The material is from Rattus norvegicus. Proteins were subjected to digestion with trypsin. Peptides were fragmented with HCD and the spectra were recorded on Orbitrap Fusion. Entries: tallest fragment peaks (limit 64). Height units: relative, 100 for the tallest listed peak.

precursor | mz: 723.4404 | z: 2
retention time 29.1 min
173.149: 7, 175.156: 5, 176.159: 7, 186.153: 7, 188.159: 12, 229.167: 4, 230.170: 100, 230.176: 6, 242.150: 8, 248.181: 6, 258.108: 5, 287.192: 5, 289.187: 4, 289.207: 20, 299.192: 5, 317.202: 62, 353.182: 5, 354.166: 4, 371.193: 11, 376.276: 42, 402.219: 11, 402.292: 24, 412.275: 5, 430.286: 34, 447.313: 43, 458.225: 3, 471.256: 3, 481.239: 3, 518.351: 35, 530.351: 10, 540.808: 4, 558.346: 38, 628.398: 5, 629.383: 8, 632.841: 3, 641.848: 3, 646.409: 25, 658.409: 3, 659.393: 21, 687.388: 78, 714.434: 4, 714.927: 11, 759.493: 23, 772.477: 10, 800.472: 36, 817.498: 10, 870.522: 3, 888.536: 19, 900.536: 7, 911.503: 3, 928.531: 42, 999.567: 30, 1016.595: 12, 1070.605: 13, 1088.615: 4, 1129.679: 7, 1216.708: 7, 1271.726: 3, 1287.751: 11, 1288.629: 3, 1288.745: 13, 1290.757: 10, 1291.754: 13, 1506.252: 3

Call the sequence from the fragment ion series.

Precursor m/z 723.4404 at 2+ works out to 1444.866 Da neutral mass.

For the y series, read from the C-terminus and start from water plus a proton (19.018):
y1 376.276: +357.258 = K(+229.16)
y2 447.313: +71.037 = A
y3 518.351: +71.038 = A
y4 646.409: +128.058 = Q
y5 759.493: +113.084 = L/I
y6 888.536: +129.043 = E
y7 1016.595: +128.059 = Q
y8 1129.679: +113.084 = L/I
From the last y ion up to MH+: 316.19 = S with the terminal +229.16

The b series is read from the N-terminus and starts from a proton (1.007):
b1 317.202: +316.195 = S with the terminal +229.16
b2 430.286: +113.084 = L/I
b3 558.346: +128.060 = Q
b4 687.388: +129.042 = E
b5 800.472: +113.084 = L/I
b6 928.531: +128.059 = Q
b7 999.567: +71.036 = A
b8 1070.605: +71.038 = A
From the last b ion to the whole peptide (MH+, less water): 357.26 = K(+229.16)

(tmt)-SIQELQAAK(tmt) matches; calculated mass 1444.866 Da. The ladders do not distinguish L from I.

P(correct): 0.99
Fragment matches: 230.17 [intact tag], 242.15 [internal IQ], 258.11 [internal QE], 289.21 [a1], 317.20 [b1], 353.18 [internal IQE-H2O], 371.19 [internal IQE], 376.28 [y1], 402.29 [a2], 412.28 [b2-H2O], 430.29 [b2], 447.31 [y2], 518.35 [y3], 530.35 [a3], 558.35 [b3], 628.40 [y4-H2O], 629.38 [y4-NH3], 646.41 [y4], 659.39 [a4], 687.39 [b4], 714.43 [prec-H2O++], 714.93 [prec-NH3++], 759.49 [y5], 772.48 [a5], 800.47 [b5], 870.52 [y6-H2O], 888.54 [y6], 900.54 [a6], 911.50 [b6-NH3], 928.53 [b6], 999.57 [b7], 1016.60 [y7], 1070.61 [b8], 1129.68 [y8]